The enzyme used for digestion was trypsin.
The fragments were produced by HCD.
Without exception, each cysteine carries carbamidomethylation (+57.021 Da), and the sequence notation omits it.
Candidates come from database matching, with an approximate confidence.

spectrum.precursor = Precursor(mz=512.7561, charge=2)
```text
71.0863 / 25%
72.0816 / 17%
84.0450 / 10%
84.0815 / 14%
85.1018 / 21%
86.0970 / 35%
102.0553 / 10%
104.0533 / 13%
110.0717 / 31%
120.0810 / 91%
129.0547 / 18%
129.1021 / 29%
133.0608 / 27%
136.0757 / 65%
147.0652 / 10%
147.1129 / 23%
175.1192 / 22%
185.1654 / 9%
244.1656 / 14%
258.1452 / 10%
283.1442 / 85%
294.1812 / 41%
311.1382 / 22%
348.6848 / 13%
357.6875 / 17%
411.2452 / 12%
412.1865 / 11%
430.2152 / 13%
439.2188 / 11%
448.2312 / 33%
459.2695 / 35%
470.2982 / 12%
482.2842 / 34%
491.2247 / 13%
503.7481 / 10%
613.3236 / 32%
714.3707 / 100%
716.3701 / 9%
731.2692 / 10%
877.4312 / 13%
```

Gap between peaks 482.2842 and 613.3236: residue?
The step is 131.0394; methionine (M) has residue mass 131.0405 and matches it.

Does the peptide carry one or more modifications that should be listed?
Modifications to report: none.

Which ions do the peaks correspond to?
* 175.1192 = y1 +R
* 411.2452 = y3 +HV
* 482.2842 = y4 +A
* 613.3236 = y5 +M
* 714.3707 = y6 +T
* 357.6875 = y6 2+
* 877.4312 = y7 +Y
* 439.2188 = y7 2+
* 311.1382 = b2 +FY
* 412.1865 = b3 +T
* 348.6848 = y6-H2O 2+
* 430.2152 = y7-H2O 2+
* 283.1442 = a2
* 503.7481 = precursor-H2O 2+
* 72.0816 = Imm-V
* 104.0533 = Imm-M
* 110.0717 = Imm-H
* 120.0810 = Imm-F
* 136.0757 = Imm-Y

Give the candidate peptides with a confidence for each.
FYTMAHVR - very high, 99%

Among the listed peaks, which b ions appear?
b2 and b3.